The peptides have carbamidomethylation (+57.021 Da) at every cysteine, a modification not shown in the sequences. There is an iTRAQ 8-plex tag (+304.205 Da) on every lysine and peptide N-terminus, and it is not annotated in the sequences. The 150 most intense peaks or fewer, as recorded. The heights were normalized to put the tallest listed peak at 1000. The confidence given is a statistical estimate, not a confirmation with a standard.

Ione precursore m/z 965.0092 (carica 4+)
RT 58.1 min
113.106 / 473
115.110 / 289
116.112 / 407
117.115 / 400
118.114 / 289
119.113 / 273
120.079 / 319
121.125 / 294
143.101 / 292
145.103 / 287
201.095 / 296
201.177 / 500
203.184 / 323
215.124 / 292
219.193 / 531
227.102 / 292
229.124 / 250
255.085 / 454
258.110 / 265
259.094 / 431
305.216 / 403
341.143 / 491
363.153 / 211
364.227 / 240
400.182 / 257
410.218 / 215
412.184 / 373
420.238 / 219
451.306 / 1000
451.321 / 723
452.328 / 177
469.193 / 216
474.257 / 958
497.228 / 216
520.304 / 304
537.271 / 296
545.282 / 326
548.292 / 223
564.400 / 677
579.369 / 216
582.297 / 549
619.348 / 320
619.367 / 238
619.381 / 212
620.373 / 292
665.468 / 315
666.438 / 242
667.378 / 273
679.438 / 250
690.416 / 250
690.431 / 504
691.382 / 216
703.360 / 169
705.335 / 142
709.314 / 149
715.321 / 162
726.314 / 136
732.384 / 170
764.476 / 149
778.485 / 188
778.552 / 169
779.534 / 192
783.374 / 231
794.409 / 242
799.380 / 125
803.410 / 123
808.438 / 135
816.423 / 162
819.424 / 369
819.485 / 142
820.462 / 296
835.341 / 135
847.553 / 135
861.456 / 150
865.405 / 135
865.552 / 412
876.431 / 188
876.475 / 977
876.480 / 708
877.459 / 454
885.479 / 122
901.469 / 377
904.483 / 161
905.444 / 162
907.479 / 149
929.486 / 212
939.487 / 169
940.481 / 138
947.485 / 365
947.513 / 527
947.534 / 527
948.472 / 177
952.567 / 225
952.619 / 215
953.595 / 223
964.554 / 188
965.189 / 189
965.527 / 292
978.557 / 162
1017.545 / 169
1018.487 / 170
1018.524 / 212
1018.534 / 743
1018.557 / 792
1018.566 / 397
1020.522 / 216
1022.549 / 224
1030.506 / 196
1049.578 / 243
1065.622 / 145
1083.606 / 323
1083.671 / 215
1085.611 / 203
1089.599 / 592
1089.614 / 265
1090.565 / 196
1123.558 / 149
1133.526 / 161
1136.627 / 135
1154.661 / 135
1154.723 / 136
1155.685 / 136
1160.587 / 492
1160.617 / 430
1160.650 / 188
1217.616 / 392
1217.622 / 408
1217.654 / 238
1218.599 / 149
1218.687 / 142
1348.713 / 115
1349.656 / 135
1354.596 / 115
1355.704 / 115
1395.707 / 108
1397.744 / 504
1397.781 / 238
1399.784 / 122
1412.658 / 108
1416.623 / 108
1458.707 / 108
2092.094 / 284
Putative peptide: TNVAEGAAAAGMGSSSVPENAGLLGWAMSSLTLK
Chance of being right: 0.90
Also possible: none in contention
Modifications: only the fixed ones; Precursor mass error: +3.0 ppm; Share of listed intensity explained: 26%; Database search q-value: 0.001; Precursor neutral mass: 3856.008 Da; Order not fixed by the main ion series: T1-N2, E5-G6, G13-L24, G25-W26, A27-M28, S30-T32
Peak labels: y1+ = 451.321, y2+ = 564.400, y5+ = 865.552, y6+ = 952.619, y8+ = 1154.661, y10+ = 1397.781, b2+ = 520.304, b3+ = 619.367, b4+ = 690.416, b6+ = 876.475, b7+ = 947.513, b8+ = 1018.557, b9+ = 1089.599, b10+ = 1160.617, b11+ = 1217.654, b12+ = 1348.713, y5-H2O+ = 847.553, y7-H2O+ = 1065.622, b7-H2O+ = 929.486, int AEG = 258.110, int PENA = 412.184, tag reporter = 113.106, tag reporter = 115.110, tag reporter = 116.112, tag reporter = 117.115, tag reporter = 118.114, tag reporter = 119.113, y1+ isotope = 452.328

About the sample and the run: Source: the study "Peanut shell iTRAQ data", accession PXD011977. The sample was obtained from Arachis hypogaea. Experimental condition: run type: fraction series; material: shell; extract: high-pH reversed-phase peptide fraction; itraq channels: mixed treatment conditions. Protein digestion was performed with trypsin. Spectrometer: TripleTOF 5600.